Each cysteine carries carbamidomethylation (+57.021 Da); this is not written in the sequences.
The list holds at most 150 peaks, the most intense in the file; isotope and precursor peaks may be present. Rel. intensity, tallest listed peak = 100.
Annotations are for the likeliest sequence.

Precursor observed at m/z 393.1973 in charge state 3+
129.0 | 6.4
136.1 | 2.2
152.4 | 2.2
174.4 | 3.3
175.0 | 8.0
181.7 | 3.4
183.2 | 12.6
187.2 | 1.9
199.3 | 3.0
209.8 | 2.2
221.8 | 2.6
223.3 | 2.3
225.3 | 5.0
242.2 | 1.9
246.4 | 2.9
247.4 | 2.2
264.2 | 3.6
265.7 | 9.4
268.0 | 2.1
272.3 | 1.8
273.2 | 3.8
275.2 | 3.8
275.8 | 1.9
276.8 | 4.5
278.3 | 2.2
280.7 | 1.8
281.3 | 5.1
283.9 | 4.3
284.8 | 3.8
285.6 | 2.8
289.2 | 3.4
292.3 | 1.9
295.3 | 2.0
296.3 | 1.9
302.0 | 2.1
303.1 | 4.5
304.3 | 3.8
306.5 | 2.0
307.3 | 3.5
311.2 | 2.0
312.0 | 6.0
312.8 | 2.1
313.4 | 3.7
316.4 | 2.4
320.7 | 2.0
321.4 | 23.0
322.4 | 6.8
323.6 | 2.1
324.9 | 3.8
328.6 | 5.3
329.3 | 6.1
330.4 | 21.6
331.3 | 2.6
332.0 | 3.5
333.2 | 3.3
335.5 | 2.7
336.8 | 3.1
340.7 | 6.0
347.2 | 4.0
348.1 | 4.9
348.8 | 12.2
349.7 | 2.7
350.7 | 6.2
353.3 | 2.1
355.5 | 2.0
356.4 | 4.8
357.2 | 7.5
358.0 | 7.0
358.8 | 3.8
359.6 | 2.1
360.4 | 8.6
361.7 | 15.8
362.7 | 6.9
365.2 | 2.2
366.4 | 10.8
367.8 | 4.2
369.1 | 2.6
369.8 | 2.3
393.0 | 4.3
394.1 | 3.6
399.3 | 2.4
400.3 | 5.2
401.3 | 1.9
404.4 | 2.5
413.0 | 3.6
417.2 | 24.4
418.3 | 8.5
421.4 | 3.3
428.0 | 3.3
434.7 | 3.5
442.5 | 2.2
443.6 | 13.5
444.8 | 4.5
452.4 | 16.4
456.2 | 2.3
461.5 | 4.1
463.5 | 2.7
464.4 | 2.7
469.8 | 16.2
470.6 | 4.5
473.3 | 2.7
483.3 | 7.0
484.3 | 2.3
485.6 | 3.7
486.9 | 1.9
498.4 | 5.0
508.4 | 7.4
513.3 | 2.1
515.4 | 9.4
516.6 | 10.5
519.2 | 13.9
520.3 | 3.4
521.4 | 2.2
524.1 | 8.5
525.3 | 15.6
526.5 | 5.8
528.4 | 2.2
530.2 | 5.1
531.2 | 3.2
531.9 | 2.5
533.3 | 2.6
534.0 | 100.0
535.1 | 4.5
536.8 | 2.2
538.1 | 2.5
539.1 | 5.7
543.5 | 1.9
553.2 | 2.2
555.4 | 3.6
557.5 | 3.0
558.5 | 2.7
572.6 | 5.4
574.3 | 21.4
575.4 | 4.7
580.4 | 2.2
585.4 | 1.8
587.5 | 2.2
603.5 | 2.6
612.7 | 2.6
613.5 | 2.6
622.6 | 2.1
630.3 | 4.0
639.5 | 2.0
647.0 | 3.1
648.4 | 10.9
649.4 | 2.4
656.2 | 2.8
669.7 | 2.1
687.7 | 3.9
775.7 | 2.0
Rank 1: none found
Neutral mass: 1176.570 Da

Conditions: Origin (species): Oryza sativa. Sample conditions: strain: Zhonghua 11 (japonica); material: seedlings; extract: anti-FLAG immunoprecipitation, in-gel trypsin digest. Spectra from LTQ Orbitrap Velos. The fragment scans are low resolution (about ±0.5 m/z).